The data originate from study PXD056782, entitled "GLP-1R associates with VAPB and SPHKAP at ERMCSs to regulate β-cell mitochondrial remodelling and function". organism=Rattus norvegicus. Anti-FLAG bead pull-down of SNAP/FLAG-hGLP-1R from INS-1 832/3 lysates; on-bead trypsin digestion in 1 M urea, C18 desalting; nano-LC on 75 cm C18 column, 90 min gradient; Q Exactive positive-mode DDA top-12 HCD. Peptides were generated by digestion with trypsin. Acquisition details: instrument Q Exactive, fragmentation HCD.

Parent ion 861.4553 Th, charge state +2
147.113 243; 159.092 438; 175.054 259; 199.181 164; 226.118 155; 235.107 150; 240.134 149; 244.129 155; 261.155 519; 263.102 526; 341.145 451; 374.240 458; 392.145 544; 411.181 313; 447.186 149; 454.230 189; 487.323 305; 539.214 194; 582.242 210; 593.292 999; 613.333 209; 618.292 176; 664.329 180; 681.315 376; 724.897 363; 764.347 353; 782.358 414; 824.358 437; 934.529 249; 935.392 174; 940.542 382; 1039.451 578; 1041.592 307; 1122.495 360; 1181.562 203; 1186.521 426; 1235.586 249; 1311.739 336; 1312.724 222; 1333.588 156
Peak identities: 147.11 y(1) +K | 261.16 y(2) +N | 374.24 y(3) +L | 487.32 y(4) +I | 940.54 y(8) | 1041.59 y(9) +T | 1311.74 y(12) +GNV | 724.90 y(13)^2 +H | 175.05 b(1) +[Carbamyl]-M | 411.18 b(3) +VH | 582.24 b(5) +GN | 681.32 b(6) +V | 782.36 b(7) +T | 1122.50 b(10) +PEN | 1235.59 b(11) +I | 618.29 b(11)^2 | 244.13 y(2)-NH3 | 764.35 b(7)-H2O | 341.15 int(PEN) | 454.23 int(PENI)
Potential peptides:
- [Carbamyl]-MVHGNVTPENIILNK: 85%
Modified residues: carbamylation on the N-terminus
Elemental formula: C74H124N22O23S
Error: +1.7 ppm
Matched intensity: 50%
Precursor neutral mass: 1720.896 Da
Residues the ladder does not order: G4-N5, P8-N10